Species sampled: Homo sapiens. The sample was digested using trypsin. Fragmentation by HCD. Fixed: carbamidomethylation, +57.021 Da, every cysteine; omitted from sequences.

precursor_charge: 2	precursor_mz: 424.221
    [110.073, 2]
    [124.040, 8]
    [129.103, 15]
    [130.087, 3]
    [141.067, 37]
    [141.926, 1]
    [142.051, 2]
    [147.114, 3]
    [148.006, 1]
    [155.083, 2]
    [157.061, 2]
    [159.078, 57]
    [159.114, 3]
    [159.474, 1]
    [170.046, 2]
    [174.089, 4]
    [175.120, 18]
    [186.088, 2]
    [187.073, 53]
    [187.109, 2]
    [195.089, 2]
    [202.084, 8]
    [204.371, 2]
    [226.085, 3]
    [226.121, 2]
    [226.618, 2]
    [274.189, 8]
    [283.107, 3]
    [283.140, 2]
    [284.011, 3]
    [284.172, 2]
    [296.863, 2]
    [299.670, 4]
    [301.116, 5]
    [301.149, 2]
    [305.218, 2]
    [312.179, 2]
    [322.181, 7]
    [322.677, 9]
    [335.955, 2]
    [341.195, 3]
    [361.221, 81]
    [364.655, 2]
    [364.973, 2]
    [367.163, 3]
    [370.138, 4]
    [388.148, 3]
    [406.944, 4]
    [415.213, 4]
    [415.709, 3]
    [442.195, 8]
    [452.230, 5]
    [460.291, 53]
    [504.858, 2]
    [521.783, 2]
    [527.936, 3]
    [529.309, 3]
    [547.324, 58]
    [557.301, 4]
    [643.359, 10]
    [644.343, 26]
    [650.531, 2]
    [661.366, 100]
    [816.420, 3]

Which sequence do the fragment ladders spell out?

Taking the precursor at m/z 424.221 with its charge of 2+, we get a neutral mass of 846.427 Da.

Stepping through the y ions from the C-terminus, beginning from water plus a proton (19.018):
y1 175.120: +156.102 = R
y2 274.189: +99.069 = V
y3 361.221: +87.032 = S
y4 460.291: +99.070 = V
y5 547.324: +87.033 = S
y6 661.366: +114.042 = N
Going from the last y ion to the whole peptide (MH+): 186.07 = a gap that fits W, or A + D, or E + G (order open)

b series, read from the N-terminus, starting from a proton (1.007):
b 187.073: +186.066 = a gap that fits W, or A + D, or E + G (order open)
b 301.116: +114.043 = N
b 388.148: +87.032 = S

These steps get as far as (186.066 Da)NSVSVR, leaving the gaps open.

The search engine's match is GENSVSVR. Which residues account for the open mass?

GE weighs 186.064, for the gap of 186.066.
The whole peptide comes to 846.420 Da, against 846.427 measured.

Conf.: secure, 99%
Fragment matches:
- y6, 661.366
- y3, 361.221
- y5, 547.324
- a2, 159.078
- y4, 460.291
- b2, 187.073
- y6-NH3, 644.343
- y1, 175.120
- y6-H2O, 643.359
- y6-NH3++, 322.677
- NS internal, 202.084
- y2, 274.189
- y6-H2O++, 322.181
- b3, 301.116
- NS-CO internal, 174.089
- precursor-H2O++, 415.213
- b4-H2O, 370.138
- b4, 388.148
- b3-H2O, 283.107
- SV-CO internal, 159.114
- precursor-NH3++, 415.709
- y5-H2O, 529.309
- SV internal, 187.109